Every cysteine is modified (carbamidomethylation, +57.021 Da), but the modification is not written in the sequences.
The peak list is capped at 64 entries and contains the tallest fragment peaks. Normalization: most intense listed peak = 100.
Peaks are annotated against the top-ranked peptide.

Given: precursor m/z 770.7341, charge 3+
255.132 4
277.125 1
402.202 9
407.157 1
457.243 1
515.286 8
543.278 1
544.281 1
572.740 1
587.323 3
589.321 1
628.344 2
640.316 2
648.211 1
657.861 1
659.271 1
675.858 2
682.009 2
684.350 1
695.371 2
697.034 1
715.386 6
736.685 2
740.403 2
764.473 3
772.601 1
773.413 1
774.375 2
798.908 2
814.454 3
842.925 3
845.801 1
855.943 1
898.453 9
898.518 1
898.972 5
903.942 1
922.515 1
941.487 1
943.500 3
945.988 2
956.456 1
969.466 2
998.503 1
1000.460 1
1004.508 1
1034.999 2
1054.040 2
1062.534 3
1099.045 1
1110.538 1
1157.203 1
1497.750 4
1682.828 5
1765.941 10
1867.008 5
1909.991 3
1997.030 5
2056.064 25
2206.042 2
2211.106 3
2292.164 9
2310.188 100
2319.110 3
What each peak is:
587.323,y5
715.386,y6
814.454,y7
943.500,y8
1497.750,y13
1682.828,y15
898.453,y16 2+
2056.064,y18
255.132,b2
402.202,b3
515.286,b4
684.350,b12 2+
1004.508,b18 2+
945.988,b17-H2O 2+
2310.188,prec
Call: [Delta:H(2)C(2)]-VEFLLNAHSSKDEVQNAVQR 85%
PTMs: an acetaldehyde adduct on the N-terminus; Precursor error: +1.8 ppm; Matched intensity: 63%; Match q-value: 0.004; Organism: Homo sapiens

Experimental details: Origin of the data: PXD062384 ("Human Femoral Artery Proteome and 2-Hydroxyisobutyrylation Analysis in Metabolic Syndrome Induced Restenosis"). Organism(s): Homo sapiens. Digestion of the proteins employed trypsin. MS used: timsTOF Pro. Fragments with a clear isotope pattern were recalculated as singly charged ions.